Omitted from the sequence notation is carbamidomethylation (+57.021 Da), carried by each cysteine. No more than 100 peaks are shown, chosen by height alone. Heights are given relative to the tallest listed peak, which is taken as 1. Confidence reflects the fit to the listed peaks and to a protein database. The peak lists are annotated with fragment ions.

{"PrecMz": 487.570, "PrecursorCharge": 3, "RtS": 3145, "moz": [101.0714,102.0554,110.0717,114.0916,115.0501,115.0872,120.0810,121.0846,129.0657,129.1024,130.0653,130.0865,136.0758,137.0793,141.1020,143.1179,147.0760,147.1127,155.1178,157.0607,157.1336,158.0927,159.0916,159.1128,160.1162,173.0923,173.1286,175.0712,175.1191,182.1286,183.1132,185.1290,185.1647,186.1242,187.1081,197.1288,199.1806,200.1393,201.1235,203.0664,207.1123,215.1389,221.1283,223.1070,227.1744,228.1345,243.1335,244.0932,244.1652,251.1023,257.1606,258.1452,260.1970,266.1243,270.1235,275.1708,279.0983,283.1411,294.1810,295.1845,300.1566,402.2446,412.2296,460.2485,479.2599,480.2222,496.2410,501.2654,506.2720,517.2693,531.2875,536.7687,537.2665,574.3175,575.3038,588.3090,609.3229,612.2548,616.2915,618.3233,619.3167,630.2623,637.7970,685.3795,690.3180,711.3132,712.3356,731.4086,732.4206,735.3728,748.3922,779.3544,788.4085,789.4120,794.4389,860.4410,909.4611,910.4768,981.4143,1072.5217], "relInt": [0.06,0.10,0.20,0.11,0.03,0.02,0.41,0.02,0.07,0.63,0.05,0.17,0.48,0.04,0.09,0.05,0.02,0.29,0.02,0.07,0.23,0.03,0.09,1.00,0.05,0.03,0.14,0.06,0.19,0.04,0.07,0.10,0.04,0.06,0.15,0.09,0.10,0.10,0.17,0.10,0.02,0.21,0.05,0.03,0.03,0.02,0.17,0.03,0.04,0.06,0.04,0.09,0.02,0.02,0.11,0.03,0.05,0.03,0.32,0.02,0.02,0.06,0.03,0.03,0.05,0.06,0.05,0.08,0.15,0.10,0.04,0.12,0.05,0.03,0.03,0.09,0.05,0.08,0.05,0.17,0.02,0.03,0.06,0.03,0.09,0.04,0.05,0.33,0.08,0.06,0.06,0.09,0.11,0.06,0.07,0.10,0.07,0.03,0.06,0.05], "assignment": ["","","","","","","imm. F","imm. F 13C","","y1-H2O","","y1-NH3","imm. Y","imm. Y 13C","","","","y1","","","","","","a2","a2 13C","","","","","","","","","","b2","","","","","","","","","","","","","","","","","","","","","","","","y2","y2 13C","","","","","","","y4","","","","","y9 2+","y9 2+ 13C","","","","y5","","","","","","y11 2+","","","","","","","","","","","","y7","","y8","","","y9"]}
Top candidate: SVSDYDGKLSN(deam)FK
Confidence: firm, 99%
Other possibilities: nothing close
Modifications: deamidation on N11 | Elemental formula: C64H97N15O24 | Calculated monoisotopic mass: 1459.6831 Da | Bonds covered: 8 of 12 | Protein's organism: Homo sapiens | Precursor neutral mass: 1459.688 Da | Residues the ladder does not order: S1-V2, S3-D4, G7-K8, S10-N11

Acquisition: Sample source (organism): Homo sapiens. Sample details: material: peripheral blood mononuclear cells; treatment: inflammatory stimulation plus dexamethasone; extract: cytoplasmic proteins. The protease used was trypsin. Fragment ions were generated by HCD.